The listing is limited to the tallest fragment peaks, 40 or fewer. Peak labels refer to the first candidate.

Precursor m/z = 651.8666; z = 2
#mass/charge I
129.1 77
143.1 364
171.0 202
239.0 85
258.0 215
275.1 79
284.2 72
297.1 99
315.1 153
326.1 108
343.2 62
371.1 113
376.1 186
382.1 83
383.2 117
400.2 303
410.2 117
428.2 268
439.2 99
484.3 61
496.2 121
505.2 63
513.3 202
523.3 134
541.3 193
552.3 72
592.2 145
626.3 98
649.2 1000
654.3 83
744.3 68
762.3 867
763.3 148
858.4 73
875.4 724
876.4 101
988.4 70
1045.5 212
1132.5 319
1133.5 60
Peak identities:
275.1 y2
376.1 y3
505.2 y4
592.2 y5
649.2 y6
762.3 y7
382.1 y7++
875.4 y8
988.4 y9
1045.5 y10
1132.5 y11
171.0 b2
258.0 b3
315.1 b4
428.2 b5
541.3 b6
654.3 b7
129.1 y1-H2O
744.3 y7-H2O
858.4 y8-NH3
297.1 b4-H2O
410.2 b5-H2O
143.1 a2
400.2 a5
513.3 a6
626.3 a7
523.3 b6-H2O or y10++
763.3 y7 13C
876.4 y8 13C
1133.5 y11 13C
Assignment: GLSGLLLGSETQK, 65%; GISGLLLGSETQK, 35%
Mass alone cannot separate the I and L versions.

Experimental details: Species sampled: Cupriavidus necator H16. Cell lysis and trypsin digestion by pressure cycling; nanoLC 240 min on Ultimate 3000 with Orbitrap Fusion Lumos, data-dependent OT-IT acquisition; label-free quantification in Proteome Discoverer. Conditions of this sample: strain: H16 (ATCC 17699); material: cell pellet; medium: defined minimal medium DSM 55 modified. The digest was prepared with trypsin. Tandem mass spectra were obtained on Orbitrap Fusion Lumos. Low-resolution MS/MS; allow 0.5 m/z on fragment masses.